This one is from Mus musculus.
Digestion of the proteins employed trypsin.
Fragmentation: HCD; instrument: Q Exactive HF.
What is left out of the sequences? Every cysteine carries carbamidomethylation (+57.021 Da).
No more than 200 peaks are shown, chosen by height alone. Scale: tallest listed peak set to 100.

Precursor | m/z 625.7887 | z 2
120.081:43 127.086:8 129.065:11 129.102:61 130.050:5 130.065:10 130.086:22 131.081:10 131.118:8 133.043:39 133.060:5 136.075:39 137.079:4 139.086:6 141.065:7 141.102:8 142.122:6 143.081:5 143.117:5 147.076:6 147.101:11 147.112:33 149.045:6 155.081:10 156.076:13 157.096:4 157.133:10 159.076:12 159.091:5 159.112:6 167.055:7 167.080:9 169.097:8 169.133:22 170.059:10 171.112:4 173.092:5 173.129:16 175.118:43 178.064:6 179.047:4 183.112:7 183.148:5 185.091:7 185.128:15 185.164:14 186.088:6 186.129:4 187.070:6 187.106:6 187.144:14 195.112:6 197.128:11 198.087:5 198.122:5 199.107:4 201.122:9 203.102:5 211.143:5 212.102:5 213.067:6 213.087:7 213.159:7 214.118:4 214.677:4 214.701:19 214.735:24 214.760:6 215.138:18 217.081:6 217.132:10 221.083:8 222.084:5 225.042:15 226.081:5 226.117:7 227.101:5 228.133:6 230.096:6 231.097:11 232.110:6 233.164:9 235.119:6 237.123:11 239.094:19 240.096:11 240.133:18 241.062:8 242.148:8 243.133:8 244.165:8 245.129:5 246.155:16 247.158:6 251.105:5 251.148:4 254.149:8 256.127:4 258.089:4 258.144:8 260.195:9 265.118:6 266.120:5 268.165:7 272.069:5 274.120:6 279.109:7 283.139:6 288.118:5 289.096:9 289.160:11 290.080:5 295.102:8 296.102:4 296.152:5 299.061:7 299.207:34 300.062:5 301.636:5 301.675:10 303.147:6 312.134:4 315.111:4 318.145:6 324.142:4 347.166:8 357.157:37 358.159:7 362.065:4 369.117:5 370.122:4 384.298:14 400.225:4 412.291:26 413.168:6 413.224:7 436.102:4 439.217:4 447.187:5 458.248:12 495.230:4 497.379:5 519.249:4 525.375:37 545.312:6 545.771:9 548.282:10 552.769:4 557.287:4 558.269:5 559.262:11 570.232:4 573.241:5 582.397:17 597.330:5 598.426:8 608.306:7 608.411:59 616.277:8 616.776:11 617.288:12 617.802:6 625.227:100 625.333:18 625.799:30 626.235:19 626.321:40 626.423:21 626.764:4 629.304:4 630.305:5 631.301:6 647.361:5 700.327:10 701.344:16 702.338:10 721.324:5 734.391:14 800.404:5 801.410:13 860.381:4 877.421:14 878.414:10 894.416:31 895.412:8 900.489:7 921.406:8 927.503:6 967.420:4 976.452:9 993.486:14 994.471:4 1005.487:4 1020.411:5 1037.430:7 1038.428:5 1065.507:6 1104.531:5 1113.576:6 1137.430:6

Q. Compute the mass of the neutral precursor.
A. The m/z less the proton mass (1.00728), all multiplied by 2, is 1249.563 Da.

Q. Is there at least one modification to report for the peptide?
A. No modifications to list.

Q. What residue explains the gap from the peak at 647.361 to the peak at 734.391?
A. The interval measures 87.030 and matches serine (S), residue mass 87.032.

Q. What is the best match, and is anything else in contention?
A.
1. CPVCSVCQLK 0.99

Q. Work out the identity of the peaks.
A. 147.112 y1+, 260.195 y2+, 548.282 y4+, 647.361 y5+, 734.391 y6+, 894.416 y7+, 993.486 y8+, 545.771 y9++, 258.089 b2+, 357.157 b3+, 129.102 y1-H2O+, 130.086 y1-NH3+, 976.452 y8-NH3+, 133.043 a1+, 230.096 a2+, 616.776 prec-H2O++, 358.159 b3+ iso1, 895.412 y7+ iso1

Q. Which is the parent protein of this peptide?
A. Placenta-specific gene 8 protein (Plac8, Q9JI48), residues 91 to 100.

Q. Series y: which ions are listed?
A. y1, y2, y4, y5, y6, y7, y8 and y9.